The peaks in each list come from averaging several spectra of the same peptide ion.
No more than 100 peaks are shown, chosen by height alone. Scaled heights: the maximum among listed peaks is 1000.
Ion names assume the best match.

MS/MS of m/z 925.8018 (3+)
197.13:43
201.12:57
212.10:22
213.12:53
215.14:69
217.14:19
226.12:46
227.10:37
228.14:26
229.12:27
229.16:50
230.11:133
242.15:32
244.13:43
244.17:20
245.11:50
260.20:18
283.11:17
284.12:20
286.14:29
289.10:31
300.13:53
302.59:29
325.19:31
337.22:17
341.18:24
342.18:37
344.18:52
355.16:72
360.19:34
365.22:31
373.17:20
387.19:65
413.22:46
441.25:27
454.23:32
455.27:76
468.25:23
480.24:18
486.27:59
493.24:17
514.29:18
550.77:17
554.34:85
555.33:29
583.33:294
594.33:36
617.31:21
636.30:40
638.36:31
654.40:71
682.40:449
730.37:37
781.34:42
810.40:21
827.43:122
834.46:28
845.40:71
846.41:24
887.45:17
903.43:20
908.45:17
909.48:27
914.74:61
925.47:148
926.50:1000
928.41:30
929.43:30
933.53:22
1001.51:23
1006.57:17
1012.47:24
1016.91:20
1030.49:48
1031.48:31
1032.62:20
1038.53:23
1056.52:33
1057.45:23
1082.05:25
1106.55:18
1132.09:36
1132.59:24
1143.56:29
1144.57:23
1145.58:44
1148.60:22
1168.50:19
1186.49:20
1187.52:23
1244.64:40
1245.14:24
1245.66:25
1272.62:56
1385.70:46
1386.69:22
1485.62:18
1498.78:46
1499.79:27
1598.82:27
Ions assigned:
201.12: b2
244.13: y2-H2O
245.11: y2-NH3
387.19: b4
468.25: b5-H2O
480.24: y4
486.27: b5
617.31: y5
845.40: y7
846.41: y7 13C
1012.47: y9-H2O
1030.49: y9
1031.48: y9 13C
1038.53: y18(2+)
1143.56: y10
1144.57: y10 13C
1145.58: y20(2+)
1148.60: b21(2+)
1272.62: y11
1385.70: y12
1386.69: y12 13C
1498.78: y13
1499.79: y13 13C
Interpretation: SIDAVVDVTN[Deamidated]YVLLELGQPMHAFDK - 99%
Molecular formula: C125H195N29O40S | Explained intensity: 16% | Bonds covered: 12 of 24 | From protein: Phenylalanine--tRNA ligase beta subunit (pheT, P07395) | Protein positions: 245-269 | Organism: Escherichia coli | Order taken from the database: S1-I2, D3-A4, V6-D7, V8-V12, G17-Q18, P19-M20, A22-K25

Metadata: Taxonomy: Escherichia coli. Ions fragmented via HCD.